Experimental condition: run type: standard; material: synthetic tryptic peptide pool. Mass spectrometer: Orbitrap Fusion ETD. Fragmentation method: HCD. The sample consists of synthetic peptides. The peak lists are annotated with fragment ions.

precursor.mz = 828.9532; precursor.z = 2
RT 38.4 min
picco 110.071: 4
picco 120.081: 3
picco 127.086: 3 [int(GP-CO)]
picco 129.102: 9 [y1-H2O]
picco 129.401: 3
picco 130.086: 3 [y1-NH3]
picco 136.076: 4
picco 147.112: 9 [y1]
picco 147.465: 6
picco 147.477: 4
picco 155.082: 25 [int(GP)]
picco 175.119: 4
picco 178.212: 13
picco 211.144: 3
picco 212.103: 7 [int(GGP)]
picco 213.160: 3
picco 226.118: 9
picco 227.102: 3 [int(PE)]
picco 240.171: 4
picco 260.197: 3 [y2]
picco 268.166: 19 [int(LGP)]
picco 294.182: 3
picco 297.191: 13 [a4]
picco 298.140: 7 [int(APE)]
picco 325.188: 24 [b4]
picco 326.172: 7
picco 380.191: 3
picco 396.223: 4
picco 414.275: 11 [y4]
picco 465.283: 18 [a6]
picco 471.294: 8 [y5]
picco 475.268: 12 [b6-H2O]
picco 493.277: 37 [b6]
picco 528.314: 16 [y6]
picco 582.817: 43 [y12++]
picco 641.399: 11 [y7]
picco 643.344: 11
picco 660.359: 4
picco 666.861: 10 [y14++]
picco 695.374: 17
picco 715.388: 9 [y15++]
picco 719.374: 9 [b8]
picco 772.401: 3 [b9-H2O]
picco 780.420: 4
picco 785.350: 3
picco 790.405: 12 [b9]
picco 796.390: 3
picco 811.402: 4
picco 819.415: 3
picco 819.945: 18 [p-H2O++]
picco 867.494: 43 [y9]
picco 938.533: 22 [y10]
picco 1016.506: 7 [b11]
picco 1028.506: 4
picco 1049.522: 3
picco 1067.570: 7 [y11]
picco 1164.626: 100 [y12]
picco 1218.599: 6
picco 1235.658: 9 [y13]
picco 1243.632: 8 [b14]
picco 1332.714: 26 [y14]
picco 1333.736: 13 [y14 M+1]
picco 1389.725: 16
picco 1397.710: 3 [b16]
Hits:
- GLGPPAPEAPELGGPGLK, near certain, 99%
Mods: none
Elemental formula: C75H121N19O23
Matched intensity: 80%
Bond coverage: 13 of 17
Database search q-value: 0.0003
Measured neutral mass: 1655.892 Da
Cleavage: one end was not made by the enzyme
Order not shown by the fragments: G1-G3, P10-E11, P15-G16